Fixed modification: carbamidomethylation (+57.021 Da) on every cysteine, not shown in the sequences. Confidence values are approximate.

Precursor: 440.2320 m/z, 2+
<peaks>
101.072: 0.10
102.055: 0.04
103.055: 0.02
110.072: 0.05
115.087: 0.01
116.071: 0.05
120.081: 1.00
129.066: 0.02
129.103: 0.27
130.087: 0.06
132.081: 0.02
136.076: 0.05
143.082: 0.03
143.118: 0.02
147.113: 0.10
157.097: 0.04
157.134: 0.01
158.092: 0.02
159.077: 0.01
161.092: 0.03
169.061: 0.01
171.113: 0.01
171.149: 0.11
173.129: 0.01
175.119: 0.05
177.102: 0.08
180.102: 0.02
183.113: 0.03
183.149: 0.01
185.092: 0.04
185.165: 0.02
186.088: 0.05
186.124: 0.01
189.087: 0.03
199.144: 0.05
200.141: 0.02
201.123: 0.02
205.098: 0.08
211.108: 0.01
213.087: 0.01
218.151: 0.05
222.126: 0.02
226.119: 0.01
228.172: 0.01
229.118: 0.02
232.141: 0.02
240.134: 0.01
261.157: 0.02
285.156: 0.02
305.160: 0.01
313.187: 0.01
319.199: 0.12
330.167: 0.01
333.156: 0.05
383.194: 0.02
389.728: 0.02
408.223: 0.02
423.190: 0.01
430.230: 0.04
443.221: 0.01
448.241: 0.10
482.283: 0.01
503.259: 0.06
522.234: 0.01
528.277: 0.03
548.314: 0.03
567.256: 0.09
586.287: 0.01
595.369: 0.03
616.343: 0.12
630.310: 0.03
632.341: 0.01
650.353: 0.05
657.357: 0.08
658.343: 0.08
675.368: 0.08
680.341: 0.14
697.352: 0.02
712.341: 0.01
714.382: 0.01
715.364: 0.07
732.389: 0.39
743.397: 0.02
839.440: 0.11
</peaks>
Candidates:
- FGQVETAK	0.99
Modified residues: none
Chemical formula: C39H62N10O13
Calculated monoisotopic mass: 878.4498 Da
Error: -0.4 ppm
Intensity explained: 63%
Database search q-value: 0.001
Protein match: Uncharacterized protein (Tb03.48K5.840, Q582N1)
Location: 59-66
Organism: Trypanosoma brucei
Residues whose order the peaks leave open: none
Fragment matches:
| m/z | ion |
|---|---|
| 101.07 | imm. Q |
| 102.06 | imm. E |
| 120.08 | imm. F |
| 129.10 | y1-H2O |
| 130.09 | y1-NH3 |
| 147.11 | y1 |
| 158.09 | internal GQ-CO |
| 177.10 | a2 |
| 186.09 | internal GQ |
| 200.14 | y2-H2O |
| 201.12 | y2-NH3 |
| 205.10 | b2 |
| 211.11 | internal VE-H2O |
| 218.15 | y2 |
| 229.12 | internal VE |
| 285.16 | internal GQV |
| 305.16 | a3 |
| 319.20 | y3 |
| 330.17 | internal VET |
| 333.16 | b3 |
| 430.23 | y4-H2O |
| 448.24 | y4 |
| 657.36 | y6-H2O |
| 658.34 | y6-NH3 |
| 675.37 | y6 |
| 714.38 | y7-H2O |
| 715.36 | y7-NH3 |
| 732.39 | y7 |

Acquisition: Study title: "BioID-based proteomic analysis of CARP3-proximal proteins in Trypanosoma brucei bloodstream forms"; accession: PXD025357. The specimen is from Trypanosoma brucei. Sample details: material: cells; time: bloodstream form. Enzymatic digestion was performed using trypsin. Spectrometer: Q Exactive. Fragment peaks have been charge-reduced to 1+ wherever their charge could be determined.